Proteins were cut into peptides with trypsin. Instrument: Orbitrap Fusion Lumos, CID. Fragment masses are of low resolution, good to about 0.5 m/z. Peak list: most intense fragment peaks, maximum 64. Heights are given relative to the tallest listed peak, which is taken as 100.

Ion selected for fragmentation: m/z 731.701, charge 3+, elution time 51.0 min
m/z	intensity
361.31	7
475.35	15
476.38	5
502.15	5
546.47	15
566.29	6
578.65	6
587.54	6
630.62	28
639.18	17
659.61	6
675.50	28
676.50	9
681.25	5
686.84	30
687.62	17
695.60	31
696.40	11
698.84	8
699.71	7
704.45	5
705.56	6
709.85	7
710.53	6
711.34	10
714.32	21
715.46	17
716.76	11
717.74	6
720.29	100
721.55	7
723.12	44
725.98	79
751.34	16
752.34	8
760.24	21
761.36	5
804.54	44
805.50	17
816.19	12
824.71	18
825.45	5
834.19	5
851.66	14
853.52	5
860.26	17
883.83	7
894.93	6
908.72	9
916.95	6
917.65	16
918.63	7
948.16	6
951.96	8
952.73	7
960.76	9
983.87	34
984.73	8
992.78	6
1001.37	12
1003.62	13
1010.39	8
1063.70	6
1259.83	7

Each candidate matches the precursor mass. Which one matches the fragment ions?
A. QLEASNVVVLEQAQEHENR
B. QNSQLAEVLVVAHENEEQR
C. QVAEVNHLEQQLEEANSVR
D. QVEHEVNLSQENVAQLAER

C, i.e. QVAEVNHLEQQLEEANSVR. Totals of matched b and y ions: 5 for A, 6 for B, 19 for C and 8 for D.

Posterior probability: 99%
Fragment assignments:
y3	361.31
y4	475.35
y5	546.47
y6	675.50
y7	804.54
y8	917.65
y10²⁺	587.54
y14²⁺	834.19
y16²⁺	948.16
y17²⁺	983.87
b11²⁺	639.18
b12²⁺	695.60
b13²⁺	760.24
b14²⁺	824.71
b15²⁺	860.26
b17²⁺	960.76
b9-NH3	1003.62
precursor-H2O³⁺	725.98
y4 M+1	476.38
y6 M+1	676.50
y7 M+1	805.50
y8 M+1	918.63